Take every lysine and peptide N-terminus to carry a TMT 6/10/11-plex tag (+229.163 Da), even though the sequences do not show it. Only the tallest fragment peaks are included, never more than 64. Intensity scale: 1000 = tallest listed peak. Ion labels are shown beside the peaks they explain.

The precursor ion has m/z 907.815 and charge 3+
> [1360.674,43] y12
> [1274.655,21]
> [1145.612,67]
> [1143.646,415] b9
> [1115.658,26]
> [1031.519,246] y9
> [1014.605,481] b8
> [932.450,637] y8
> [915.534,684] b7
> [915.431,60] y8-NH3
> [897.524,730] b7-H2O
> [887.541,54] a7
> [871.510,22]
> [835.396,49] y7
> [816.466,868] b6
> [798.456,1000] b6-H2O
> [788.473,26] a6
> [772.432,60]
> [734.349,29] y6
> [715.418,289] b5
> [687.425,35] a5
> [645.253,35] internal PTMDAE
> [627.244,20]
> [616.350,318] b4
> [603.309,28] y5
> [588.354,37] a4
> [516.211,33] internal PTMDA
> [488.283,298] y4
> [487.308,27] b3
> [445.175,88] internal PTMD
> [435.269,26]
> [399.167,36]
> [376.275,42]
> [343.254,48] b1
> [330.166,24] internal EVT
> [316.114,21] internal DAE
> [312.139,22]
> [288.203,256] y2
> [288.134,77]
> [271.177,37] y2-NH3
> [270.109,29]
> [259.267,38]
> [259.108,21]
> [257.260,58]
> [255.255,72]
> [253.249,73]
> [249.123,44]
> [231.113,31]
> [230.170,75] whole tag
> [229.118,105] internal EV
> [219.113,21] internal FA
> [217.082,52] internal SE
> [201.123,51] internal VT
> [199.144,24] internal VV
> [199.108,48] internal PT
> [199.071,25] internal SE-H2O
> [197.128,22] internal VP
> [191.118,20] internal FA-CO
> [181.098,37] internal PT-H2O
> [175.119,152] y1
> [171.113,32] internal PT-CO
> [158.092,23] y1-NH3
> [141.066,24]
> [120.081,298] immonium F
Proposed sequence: IGSEVTVVEFASEIVPTMDAEIR
Probability: 0.99
Modified residues: only the fixed ones; Monoisotopic mass: 2720.4145 Da; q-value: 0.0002; Protein match: Dihydrolipoyl dehydrogenase, mitochondrial (LPD, P31023); Residues: 230-252; Observed mass: 2720.423 Da

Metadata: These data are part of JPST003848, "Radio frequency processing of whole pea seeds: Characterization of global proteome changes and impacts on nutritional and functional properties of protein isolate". Species sampled: Lathyrus oleraceus subsp. oleraceus. Experimental condition: material: seed protein isolate. The digestion used trypsin. The peptides were measured on Q Exactive.